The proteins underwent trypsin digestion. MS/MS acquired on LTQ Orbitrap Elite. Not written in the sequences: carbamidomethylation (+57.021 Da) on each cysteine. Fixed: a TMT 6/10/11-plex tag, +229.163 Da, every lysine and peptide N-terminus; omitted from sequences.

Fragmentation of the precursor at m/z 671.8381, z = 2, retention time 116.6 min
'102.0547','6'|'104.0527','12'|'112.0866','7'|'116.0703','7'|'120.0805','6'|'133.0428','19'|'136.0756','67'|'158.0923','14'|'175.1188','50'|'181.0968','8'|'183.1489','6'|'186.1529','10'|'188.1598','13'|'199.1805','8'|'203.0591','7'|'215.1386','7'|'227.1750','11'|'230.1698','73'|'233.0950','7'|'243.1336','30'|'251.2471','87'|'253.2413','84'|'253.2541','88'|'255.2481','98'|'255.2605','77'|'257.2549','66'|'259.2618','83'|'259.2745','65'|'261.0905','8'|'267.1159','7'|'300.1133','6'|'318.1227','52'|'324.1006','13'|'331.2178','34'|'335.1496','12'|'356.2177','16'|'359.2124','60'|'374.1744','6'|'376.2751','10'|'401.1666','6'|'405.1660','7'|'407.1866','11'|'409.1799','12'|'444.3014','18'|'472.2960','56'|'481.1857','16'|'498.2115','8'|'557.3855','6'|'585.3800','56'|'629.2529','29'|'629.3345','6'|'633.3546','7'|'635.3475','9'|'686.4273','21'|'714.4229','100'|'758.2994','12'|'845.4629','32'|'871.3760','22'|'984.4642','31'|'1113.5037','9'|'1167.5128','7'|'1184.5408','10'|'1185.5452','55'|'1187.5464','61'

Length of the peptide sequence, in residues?
It contains 8 residues.

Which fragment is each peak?
mz,ion
175.1188,y1
335.1496,y2
498.2115,y3
629.2529,y4
758.2994,y5
871.3760,y6
984.4642,y7
359.2124,b1
472.2960,b2
585.3800,b3
714.4229,b4
845.4629,b5
158.0923,y1-NH3
318.1227,y2-NH3
481.1857,y3-NH3
331.2178,a1
444.3014,a2
557.3855,a3
686.4273,a4
356.2177,internal ILE
374.1744,internal LEM
102.0547,Imm-E
104.0527,Imm-M
112.0866,Imm-R-NH3
133.0428,Imm-C(cam)
136.0756,Imm-Y
230.1698,tag ion

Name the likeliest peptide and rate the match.
1) EILEMYCR | very high, 99%

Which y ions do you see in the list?
y1, y2, y3, y4, y5, y6 and y7.

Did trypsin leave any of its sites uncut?
None present.

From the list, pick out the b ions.
b1, b2, b3, b4 and b5.